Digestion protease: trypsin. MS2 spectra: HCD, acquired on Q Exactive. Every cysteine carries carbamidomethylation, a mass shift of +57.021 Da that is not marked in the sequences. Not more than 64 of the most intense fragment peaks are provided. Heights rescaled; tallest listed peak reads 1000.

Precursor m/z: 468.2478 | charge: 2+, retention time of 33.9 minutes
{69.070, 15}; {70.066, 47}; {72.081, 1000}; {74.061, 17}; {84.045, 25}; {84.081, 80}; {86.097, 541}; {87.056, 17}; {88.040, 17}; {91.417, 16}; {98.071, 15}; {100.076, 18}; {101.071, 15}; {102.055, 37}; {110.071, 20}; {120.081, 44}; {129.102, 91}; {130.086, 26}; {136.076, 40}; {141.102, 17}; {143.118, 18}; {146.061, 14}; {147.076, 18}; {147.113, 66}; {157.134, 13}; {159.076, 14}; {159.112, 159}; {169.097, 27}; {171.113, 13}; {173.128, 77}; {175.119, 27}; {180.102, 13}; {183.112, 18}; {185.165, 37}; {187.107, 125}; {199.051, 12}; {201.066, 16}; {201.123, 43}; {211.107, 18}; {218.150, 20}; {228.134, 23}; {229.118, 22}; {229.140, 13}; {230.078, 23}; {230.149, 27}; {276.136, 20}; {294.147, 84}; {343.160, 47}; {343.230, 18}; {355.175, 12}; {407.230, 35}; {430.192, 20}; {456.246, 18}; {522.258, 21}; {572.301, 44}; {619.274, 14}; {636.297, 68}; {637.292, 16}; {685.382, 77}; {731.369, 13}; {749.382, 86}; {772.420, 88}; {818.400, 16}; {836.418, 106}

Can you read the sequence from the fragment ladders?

The precursor has m/z 468.2478 and charge 2+, which gives a neutral mass of 934.481 Da.

Take water plus a proton (19.018) as the start and read the y series from the C-terminus:
y1 147.113: +128.095 = K
y2 294.147: +147.034 = M(+15.99)
y3 407.230: +113.083 = L/I
y4 522.258: +115.028 = D
y5 636.297: +114.039 = N
y6 749.382: +113.085 = L/I
y7 836.418: +87.036 = S
Gap from the last y ion to MH+: 99.07 = V

The spectrum is assigned to VSLNDLM(ox)K, calculated mass 934.479 Da. The mass differences alone cannot distinguish L from I.

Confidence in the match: 99%
Assignments: 72.081 (imm. V); 84.081 (imm. K-NH3); 86.097 (imm. L/I); 87.056 (imm. N); 88.040 (imm. D); 129.102 (y1-H2O); 130.086 (y1-NH3); 147.113 (y1); 159.112 (a2); 169.097 (b2-H2O); 173.128 (int(SL-CO)); 183.112 (int(SL-H2O)); 187.107 (b2); 201.123 (int(SL)); 228.134 (int(LN)); 229.118 (int(DL)); 230.078 (int(ND)); 230.149 (y2-CH4SO); 276.136 (y2-H2O); 294.147 (y2); 343.160 (int(LND)); 343.230 (y3-CH4SO); 407.230 (y3); 430.192 (int(SLND)); 456.246 (int(LNDL)); 522.258 (y4); 572.301 (y5-CH4SO); 619.274 (y5-NH3); 636.297 (y5); 685.382 (y6-CH4SO); 731.369 (y6-H2O); 749.382 (y6); 772.420 (y7-CH4SO); 818.400 (y7-H2O); 836.418 (y7)